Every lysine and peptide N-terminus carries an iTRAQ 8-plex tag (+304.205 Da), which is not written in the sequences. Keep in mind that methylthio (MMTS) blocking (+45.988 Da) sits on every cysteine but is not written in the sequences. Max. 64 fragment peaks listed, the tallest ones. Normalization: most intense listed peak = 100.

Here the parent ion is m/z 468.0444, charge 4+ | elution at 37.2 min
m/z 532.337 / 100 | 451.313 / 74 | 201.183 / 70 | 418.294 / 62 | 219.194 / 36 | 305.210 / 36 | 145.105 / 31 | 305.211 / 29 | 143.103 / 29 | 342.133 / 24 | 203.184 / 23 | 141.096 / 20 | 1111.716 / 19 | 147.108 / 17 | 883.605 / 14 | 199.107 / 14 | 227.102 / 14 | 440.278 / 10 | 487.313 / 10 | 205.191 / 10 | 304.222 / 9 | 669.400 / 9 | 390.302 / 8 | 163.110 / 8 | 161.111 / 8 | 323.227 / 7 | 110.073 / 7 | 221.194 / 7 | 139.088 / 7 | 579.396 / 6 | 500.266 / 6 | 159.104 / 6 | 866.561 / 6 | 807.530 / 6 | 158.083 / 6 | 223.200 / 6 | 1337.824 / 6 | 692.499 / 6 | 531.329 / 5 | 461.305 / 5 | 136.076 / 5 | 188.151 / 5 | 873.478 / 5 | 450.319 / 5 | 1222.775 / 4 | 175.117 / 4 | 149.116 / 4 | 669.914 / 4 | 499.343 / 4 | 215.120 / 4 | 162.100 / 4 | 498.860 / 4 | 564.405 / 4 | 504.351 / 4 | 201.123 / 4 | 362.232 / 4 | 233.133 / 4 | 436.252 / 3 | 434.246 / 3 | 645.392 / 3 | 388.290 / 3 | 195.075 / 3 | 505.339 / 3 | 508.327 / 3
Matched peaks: 305.211 (intact tag), 390.302 (a1), 418.294 (b1), 451.313 (y1), 498.860 (y3^2+), 504.351 (a2), 532.337 (b2), 669.400 (y6^2+), 873.478 (b5), 883.605 (y2), 1111.716 (y4), 1222.775 (y5-H2O), 1337.824 (y6)
Potential peptides:
* LNPEDIKK	firm, 99%
Mods: only the fixed ones; Chemical formula: C63[13C]21H145N20[15N]3O23; Matched intensity: 39%; Bond coverage: 6 of 7; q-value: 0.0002; Protein: ATP-citrate synthase (ACLY, P53396); Taxon: Homo sapiens; Measured neutral mass: 1868.148 Da; Residues the ladder does not order: P3-E4

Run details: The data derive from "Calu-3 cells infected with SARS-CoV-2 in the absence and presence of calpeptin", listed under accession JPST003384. The sample under study is from Homo sapiens. Conditions of this sample: strain: Calu-3; material: cells. The digest was prepared with trypsin. Instrument: TripleTOF 5600.